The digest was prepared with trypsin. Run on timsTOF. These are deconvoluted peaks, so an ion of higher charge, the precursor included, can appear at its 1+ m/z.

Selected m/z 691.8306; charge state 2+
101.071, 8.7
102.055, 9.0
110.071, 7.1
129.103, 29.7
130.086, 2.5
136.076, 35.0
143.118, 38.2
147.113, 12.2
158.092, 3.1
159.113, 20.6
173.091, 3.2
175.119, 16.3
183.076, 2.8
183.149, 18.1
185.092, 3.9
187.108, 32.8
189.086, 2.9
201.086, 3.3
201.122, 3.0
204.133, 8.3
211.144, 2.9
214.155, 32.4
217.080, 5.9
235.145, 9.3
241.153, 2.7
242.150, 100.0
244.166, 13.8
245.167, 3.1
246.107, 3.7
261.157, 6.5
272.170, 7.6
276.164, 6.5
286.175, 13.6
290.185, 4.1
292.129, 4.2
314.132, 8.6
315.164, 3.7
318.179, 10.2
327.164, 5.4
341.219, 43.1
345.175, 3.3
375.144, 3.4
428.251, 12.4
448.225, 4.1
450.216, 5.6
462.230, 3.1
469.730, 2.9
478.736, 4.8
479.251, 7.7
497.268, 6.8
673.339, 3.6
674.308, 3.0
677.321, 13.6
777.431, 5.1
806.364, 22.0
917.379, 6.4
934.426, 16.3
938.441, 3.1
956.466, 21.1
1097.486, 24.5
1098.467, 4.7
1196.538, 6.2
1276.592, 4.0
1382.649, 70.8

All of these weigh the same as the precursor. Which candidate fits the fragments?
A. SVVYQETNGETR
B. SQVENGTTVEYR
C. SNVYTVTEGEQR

A

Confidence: very strong, 99%
Fragment ions:
101.07 → immonium Q
102.06 → immonium E
136.08 → immonium Y
158.09 → y1-NH3+
159.11 → a2+
175.12 → y1+
187.11 → b2+
276.16 → y2+
286.18 → b3+
462.23 → y4+
677.32 → y6+
806.36 → y7+
934.43 → y8+
1097.49 → y9+
1382.65 → p+